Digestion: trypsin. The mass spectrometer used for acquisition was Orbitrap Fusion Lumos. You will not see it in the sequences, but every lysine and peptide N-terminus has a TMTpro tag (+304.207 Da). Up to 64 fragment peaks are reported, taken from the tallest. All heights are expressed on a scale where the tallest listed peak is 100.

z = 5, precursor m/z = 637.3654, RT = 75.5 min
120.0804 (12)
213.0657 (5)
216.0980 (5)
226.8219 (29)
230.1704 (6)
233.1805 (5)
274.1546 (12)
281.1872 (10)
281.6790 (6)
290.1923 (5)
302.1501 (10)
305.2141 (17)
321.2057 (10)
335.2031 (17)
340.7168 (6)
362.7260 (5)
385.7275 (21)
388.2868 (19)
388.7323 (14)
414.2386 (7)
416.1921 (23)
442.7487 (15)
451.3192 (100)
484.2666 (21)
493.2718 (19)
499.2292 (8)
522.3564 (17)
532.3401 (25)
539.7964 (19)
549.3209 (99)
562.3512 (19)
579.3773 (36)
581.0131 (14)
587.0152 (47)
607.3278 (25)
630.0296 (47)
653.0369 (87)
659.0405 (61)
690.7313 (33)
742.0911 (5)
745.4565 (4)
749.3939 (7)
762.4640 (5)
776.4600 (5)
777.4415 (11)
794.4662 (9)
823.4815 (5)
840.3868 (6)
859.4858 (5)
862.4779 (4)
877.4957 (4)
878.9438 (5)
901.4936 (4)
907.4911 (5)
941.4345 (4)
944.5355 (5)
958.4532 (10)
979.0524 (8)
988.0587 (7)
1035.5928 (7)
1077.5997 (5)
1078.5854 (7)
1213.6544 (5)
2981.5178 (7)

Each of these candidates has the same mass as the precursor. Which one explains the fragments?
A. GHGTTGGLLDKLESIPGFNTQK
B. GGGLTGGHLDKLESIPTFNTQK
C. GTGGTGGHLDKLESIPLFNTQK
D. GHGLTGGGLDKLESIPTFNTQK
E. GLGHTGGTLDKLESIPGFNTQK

It is E, GLGHTGGTLDKLESIPGFNTQK. The b and y ions that match come to 15 for A, 5 for B, 5 for C, 9 for D and 20 for E.

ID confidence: 99%
What each peak is: 120.0804 (imm(F)); 216.0980 (NT internal); 281.6790 (y2-NH3²⁺); 290.1923 (y2²⁺); 302.1501 (PGF internal); 305.2141 (cleaved tag); 335.2031 (b4²⁺); 340.7168 (y3²⁺); 385.7275 (b5²⁺); 388.7323 (y4-H2O²⁺); 414.2386 (b6²⁺); 416.1921 (PGFN internal); 442.7487 (b7²⁺); 451.3192 (y1); 484.2666 (b8-H2O²⁺); 493.2718 (b8²⁺); 532.3401 (b3); 539.7964 (y7-NH3²⁺); 549.3209 (b11³⁺); 562.3512 (y2-NH3); 579.3773 (y2); 587.0152 (b12³⁺); 607.3278 (b10²⁺); 630.0296 (b13³⁺); 659.0405 (b14³⁺); 762.4640 (TLDK internal); 776.4600 (y4-H2O); 777.4415 (y4-NH3); 794.4662 (y4); 823.4815 (b11²⁺); 944.5355 (b13²⁺); 979.0524 (b14-H2O²⁺); 988.0587 (b14²⁺); 1035.5928 (b15-H2O²⁺); 1077.5997 (y7-H2O); 1078.5854 (y7-NH3); 1213.6544 (b10)